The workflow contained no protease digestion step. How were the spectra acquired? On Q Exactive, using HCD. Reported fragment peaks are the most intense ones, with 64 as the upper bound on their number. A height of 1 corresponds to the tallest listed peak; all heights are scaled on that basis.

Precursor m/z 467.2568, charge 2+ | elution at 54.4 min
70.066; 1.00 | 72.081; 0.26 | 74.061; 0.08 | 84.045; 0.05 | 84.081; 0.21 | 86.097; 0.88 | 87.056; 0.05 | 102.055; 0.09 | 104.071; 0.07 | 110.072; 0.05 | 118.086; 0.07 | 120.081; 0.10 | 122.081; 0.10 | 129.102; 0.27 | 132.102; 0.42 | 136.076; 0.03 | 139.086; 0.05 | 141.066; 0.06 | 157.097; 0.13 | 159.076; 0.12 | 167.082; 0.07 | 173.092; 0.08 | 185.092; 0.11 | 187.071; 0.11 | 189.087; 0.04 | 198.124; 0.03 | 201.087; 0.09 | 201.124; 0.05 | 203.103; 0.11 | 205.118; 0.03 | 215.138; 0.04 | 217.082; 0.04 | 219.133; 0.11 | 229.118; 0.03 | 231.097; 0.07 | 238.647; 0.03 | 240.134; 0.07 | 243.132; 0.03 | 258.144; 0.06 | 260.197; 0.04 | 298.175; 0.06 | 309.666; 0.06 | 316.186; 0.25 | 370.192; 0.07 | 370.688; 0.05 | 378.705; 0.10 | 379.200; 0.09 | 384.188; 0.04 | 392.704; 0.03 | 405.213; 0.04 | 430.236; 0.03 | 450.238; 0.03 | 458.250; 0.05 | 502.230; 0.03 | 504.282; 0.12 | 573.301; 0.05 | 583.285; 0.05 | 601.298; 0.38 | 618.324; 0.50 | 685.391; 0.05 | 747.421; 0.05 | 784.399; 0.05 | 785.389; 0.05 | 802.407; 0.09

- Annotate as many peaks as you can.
  132.10	y1 +L
219.13	y2 +S
316.19	y3 +P
258.14	b2 +KE
405.21	b3 +F
504.28	b4 +V
618.32	b5 +N
309.67	b5++
802.41	b7 +PS
201.12	y2-H2O
298.18	y3-H2O
240.13	b2-H2O
601.30	b5-NH3
784.40	b7-H2O
785.39	b7-NH3
392.70	b7-H2O++
458.25	precursor-H2O++
157.10	internal PS-CO
167.08	internal PS-H2O
185.09	internal PS
70.07	immonium P
72.08	immonium V
84.05	immonium E-H2O
84.08	immonium K-NH3
86.10	immonium L/I
87.06	immonium N
102.06	immonium E
120.08	immonium F

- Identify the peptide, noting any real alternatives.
  KEFVNPSL (99%)

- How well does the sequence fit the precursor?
  The error is +2.5 ppm, given a calculated m/z of 467.2556.

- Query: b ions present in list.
  b2, b3, b4, b5 and b7.

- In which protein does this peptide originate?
  Breast cancer type 1 susceptibility protein (BRCA1, P38398), residues 719 to 726.